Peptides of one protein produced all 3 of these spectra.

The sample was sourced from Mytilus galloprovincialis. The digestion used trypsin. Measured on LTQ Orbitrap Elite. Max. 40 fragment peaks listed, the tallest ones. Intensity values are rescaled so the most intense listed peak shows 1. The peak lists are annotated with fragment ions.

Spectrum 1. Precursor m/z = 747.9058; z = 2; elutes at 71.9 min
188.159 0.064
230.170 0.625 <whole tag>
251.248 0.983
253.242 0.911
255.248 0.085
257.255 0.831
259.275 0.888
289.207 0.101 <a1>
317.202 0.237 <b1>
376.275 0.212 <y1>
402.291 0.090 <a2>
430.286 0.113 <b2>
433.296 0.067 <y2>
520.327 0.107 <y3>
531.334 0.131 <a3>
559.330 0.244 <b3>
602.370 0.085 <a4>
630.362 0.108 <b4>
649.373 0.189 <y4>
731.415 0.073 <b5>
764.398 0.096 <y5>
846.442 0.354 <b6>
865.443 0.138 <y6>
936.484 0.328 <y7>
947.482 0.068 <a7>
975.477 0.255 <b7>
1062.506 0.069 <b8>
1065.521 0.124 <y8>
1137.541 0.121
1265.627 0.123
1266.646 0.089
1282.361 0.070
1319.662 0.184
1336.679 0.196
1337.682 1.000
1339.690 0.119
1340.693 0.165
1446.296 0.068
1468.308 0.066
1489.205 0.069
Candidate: (+229.16)-SLEATDESGK(+229.16) (high)

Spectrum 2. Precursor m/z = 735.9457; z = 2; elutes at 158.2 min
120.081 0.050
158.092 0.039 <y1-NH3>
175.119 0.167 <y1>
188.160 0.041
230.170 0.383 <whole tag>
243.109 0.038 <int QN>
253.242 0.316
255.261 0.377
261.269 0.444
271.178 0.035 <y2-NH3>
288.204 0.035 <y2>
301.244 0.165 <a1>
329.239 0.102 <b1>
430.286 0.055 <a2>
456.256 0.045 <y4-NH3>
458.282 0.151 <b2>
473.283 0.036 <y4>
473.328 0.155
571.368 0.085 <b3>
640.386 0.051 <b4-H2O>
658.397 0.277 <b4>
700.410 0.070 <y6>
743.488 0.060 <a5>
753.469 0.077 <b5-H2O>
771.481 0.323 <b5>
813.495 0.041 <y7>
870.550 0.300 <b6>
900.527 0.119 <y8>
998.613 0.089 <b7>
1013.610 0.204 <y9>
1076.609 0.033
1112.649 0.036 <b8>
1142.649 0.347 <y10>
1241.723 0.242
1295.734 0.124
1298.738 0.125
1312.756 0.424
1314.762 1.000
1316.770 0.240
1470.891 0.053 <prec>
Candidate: (+229.16)-VELSLVQNALR (high)

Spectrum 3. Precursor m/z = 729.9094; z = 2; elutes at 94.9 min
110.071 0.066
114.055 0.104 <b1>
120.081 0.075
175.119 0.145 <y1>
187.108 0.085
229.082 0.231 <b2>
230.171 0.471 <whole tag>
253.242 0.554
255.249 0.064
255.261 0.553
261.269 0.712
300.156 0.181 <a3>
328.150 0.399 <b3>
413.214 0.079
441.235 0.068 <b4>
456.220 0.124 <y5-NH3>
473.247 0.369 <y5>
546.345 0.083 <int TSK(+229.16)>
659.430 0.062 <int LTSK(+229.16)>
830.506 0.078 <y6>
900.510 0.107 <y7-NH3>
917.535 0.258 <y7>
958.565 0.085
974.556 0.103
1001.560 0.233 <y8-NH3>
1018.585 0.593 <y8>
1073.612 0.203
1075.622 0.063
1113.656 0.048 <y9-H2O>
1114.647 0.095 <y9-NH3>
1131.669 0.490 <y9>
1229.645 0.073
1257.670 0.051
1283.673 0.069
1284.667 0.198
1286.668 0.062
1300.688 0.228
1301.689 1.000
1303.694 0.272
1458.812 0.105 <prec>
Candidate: (+42.01)-ADVLTSK(+229.16)PGSGR (high)

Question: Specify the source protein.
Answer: EF-hand domain-containing protein (MGAL_10B057495, A0A8B6G050).

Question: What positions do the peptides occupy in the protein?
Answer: ADVLTSKPGSGR (2-13), VELSLVQNALR (250-260), SLEATDESGK (283-292).

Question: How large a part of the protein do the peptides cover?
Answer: The protein has 777 residues and they cover 33 of them (4%).